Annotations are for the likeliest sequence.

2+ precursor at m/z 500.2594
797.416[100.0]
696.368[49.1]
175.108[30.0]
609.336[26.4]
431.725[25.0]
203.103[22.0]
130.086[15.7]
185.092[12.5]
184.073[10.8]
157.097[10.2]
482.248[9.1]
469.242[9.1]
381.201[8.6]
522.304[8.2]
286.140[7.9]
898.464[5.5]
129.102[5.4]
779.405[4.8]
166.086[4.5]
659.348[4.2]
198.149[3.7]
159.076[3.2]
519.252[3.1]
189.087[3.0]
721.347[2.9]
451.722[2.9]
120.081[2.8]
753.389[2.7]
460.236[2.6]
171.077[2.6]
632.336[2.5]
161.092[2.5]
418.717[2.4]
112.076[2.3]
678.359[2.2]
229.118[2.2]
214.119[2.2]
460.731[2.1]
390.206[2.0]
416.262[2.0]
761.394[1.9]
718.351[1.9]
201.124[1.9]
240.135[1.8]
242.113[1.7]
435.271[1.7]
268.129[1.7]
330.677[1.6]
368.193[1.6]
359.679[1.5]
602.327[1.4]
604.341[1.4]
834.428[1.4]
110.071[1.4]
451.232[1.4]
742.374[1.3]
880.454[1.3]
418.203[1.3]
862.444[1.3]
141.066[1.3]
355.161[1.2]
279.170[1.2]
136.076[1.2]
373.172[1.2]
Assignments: 166.086 (y(1)) | 279.170 (y(2)) | 435.271 (y(3)) | 522.304 (y(4)) | 609.336 (y(5)) | 696.368 (y(6)) | 797.416 (y(7)) | 898.464 (y(8)) | 203.103 (b(2)) | 721.347 (b(7)) | 834.428 (b(8)) | 678.359 (y(6)-H2O) | 779.405 (y(7)-H2O) | 390.206 (y(7)-H2O 2+) | 880.454 (y(8)-H2O) | 185.092 (b(2)-H2O) | 286.140 (b(3)-H2O) | 373.172 (b(4)-H2O) | 175.108 (a(2)) | 161.092 (internal-TS-CO) | 171.077 (internal-TS-H2O) | 189.087 (internal-TS) | 418.203 (internal-SSSR) | 120.081 (F immonium)
ID: TTTSSSRIF
Match probability: 0.99
Also possible: n/a
PTMs: none | Formula: C42H70N12O16 | Explained intensity: 65% | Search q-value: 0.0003 | Species: Homo sapiens | Precursor neutral mass: 998.504 Da

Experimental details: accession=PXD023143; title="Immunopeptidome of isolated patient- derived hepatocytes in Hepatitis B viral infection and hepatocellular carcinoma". The sample analysed here came from Homo sapiens. Recorded for this sample: extract: HLA-I bound peptides (immunoprecipitation). The peptides were analyzed without enzymatic digestion. Instrument: Orbitrap Fusion Lumos, HCD.